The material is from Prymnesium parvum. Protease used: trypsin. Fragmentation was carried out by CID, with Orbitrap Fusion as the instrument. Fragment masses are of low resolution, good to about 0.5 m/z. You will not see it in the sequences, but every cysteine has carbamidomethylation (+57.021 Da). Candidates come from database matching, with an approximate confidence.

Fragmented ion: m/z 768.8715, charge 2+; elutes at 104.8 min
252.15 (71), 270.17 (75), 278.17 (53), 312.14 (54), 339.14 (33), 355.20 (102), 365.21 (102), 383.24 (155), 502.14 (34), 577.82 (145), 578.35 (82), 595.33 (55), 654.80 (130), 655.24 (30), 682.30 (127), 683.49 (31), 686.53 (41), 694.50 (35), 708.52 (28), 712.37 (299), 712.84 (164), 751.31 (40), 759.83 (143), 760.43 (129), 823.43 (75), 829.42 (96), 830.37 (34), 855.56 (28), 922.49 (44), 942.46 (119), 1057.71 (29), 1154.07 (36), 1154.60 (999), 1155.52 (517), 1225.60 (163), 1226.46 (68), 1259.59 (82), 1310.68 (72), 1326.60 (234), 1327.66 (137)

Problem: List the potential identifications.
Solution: LPTAPDLFGSMEMK (confidence 99%)

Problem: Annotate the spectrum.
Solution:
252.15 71 unknown
270.17 75 unknown
278.17 53 y2
312.14 54 b3
339.14 33 unknown
355.20 102 a4
365.21 102 b4-H2O
383.24 155 b4
502.14 34 unknown
577.82 145 y10++
578.35 82 unknown
595.33 55 b6
654.80 130 y12-H2O++
655.24 30 unknown
682.30 127 y6
683.49 31 y6 13C
686.53 41 unknown
694.50 35 unknown
708.52 28 b7
712.37 299 y13++
712.84 164 unknown
751.31 40 unknown
759.83 143 precursor-H2O++
760.43 129 unknown
823.43 75 unknown
829.42 96 y7
830.37 34 y7 13C
855.56 28 b8
922.49 44 unknown
942.46 119 y8
1057.71 29 unknown
1154.07 36 unknown
1154.60 999 y10
1155.52 517 y10 13C
1225.60 163 y11
1226.46 68 y11 13C
1259.59 82 b12
1310.68 72 unknown
1326.60 234 y12
1327.66 137 y12 13C

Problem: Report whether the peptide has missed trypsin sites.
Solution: Zero.